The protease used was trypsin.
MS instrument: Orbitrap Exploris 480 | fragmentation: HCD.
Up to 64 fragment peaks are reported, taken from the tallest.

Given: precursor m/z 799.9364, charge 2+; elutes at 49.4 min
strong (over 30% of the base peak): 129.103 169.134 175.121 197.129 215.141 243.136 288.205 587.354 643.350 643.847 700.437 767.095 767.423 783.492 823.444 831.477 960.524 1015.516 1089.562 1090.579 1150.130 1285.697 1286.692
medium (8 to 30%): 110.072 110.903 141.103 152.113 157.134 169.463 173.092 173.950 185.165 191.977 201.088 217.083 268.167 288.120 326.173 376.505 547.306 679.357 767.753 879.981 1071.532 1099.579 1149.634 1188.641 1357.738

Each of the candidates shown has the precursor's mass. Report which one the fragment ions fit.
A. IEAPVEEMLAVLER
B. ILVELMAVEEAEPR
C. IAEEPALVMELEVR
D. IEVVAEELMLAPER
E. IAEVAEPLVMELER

A
Counting the matched b and y ions gives 10 for A, 1 for B, 4 for C, 2 for D and 4 for E.

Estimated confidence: 99%
Peak identities:
y9: 1089.562
b2: 243.136
y11 iso1: 1286.692
y11: 1285.697
y11 2+ iso1: 643.847
y8: 960.524
a2: 215.141
y11 2+: 643.350
y7: 831.477
y6: 700.437
y5: 587.354
y1: 175.121
y10: 1188.641
int(PVE): 326.173
int(APV): 268.167